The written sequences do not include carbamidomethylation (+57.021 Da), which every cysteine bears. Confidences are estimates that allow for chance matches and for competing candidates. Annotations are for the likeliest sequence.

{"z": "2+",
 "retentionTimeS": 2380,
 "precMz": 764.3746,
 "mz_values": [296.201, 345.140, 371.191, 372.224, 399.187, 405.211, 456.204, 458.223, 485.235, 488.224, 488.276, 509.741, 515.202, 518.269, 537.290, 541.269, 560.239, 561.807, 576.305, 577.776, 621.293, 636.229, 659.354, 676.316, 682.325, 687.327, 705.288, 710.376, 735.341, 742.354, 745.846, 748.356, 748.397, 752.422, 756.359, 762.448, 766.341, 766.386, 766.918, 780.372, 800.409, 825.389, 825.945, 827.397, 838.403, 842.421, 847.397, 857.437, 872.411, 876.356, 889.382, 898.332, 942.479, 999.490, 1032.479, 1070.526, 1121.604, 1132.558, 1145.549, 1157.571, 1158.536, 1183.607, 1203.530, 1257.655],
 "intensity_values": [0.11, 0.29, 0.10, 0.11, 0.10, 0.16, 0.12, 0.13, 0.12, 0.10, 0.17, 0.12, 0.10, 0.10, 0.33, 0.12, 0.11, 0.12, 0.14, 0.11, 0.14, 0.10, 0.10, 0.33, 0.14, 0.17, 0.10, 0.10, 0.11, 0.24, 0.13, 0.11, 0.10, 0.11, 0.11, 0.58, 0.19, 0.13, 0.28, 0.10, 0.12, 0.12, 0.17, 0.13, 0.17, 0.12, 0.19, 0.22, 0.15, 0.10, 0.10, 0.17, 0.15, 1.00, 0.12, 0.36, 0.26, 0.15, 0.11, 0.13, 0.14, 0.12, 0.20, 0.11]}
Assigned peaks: 742.354 is y5, 942.479 is y7, 999.490 is y8, 1070.526 is y9, 1183.607 is y10, 345.140 is b3, 458.223 is b4, 687.327 is b7, 371.191 is int. EQL
Plausible peptides:
* SEQLAGTVQFYER, probability 0.99
Molecular formula: C67H102N18O23; Precursor mass error: -1.2 ppm; Share of listed intensity explained: 24%; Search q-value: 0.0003; Neutral mass: 1526.735 Da; Stretches of unproven order: S1-Q3, Q9-R13

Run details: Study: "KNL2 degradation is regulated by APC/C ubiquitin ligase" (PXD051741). Origin (species): Arabidopsis thaliana. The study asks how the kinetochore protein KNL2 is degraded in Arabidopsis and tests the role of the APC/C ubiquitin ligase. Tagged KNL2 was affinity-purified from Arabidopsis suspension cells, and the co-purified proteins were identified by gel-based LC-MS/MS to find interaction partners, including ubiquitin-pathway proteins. The sample: extract: IgG bead affinity purification, in-gel tryptic digest. Enzyme: trypsin. These spectra were measured on maXis.